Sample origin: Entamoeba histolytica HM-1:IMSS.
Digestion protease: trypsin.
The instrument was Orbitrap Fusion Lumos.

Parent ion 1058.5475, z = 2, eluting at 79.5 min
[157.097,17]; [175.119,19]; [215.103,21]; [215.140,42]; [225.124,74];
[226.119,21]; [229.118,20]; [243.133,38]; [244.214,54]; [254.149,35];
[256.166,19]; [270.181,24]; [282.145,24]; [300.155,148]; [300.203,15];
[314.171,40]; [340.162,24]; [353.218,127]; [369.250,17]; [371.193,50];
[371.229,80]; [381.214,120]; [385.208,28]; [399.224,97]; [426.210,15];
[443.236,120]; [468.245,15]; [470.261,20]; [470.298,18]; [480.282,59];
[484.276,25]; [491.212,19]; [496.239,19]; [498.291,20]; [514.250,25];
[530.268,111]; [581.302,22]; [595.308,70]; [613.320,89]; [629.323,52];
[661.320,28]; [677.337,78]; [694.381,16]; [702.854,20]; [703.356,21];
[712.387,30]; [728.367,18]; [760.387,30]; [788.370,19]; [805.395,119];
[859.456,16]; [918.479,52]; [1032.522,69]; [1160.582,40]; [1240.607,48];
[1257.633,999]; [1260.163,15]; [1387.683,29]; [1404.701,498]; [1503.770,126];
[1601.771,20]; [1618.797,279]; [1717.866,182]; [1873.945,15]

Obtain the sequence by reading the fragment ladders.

The precursor m/z of 1058.5475 at charge 2+ translates to a neutral mass of 2115.080 Da.

y-ion ladder, read starting at the C-terminus, from H2O plus a proton (19.018):
y1 175.119: +156.101 = R
y ion 443.236: +268.117 = maybe H + M; order not shown
y ion 530.268: +87.032 = S
y ion 677.337: +147.069 = F
y ion 805.395: +128.058 = Q
y ion 918.479: +113.084 = L/I
y ion 1032.522: +114.043 = N
y ion 1160.582: +128.060 = Q
y ion 1257.633: +97.051 = P
y ion 1404.701: +147.068 = F
y ion 1503.770: +99.069 = V
y ion 1618.797: +115.027 = D
y ion 1717.866: +99.069 = V
y ion 1873.945: +156.079 = maybe G + V; order not shown
End of the y ladder to MH+: 242.14 = maybe E + L/I, or K + N; order not shown

b series read N-terminus first; origin at a proton (1.007):
b2 243.133: +242.126 = maybe E + L/I, or K + N; order not shown
b3 300.155: +57.022 = G
b4 399.224: +99.069 = V
b5 498.291: +99.067 = V
b6 613.320: +115.029 = D
b7 712.387: +99.067 = V
b8 859.456: +147.069 = F

These steps get as far as <242.126>GVVDVFPQNLQFS<268.117>R, leaving the gaps open. Any L could be I.

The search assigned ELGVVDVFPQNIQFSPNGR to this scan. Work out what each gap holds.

242.126: EL, 242.127 by calculation
268.117: PNG, 268.117 by calculation
Its calculated mass is 2115.075 Da, and the precursor gives 2115.080.

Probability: 0.99
Fragment assignments: 157.097 is internal GV; 175.119 is y1; 215.103 is internal VD; 215.140 is a2; 225.124 is b2-H2O; 226.119 is internal PQ; 243.133 is b2; 256.166 is internal GVV; 270.181 is internal LGV; 282.145 is b3-H2O; 300.155 is b3; 314.171 is internal VVD; 340.162 is internal PQN; 369.250 is internal LGVV; 371.193 is internal GVVD; 371.229 is a4; 381.214 is b4-H2O; 399.224 is b4; 426.210 is y4-NH3; 443.236 is y4; 470.298 is a5; 480.282 is b5-H2O; 498.291 is b5; 530.268 is y5; 581.302 is internal PQNIQ; 595.308 is b6-H2O; 613.320 is b6; 629.323 is y11++; 677.337 is y6; 694.381 is b7-H2O; 702.854 is y12++; 703.356 is y12++ M+1; 712.387 is b7; 788.370 is y7-NH3; 805.395 is y7; 859.456 is b8; 918.479 is y8; 1032.522 is y9; 1160.582 is y10; 1240.607 is y11-NH3; 1257.633 is y11; 1387.683 is y12-NH3; 1404.701 is y12; 1503.770 is y13; 1601.771 is y14-NH3; 1618.797 is y14; 1717.866 is y15; 1873.945 is y17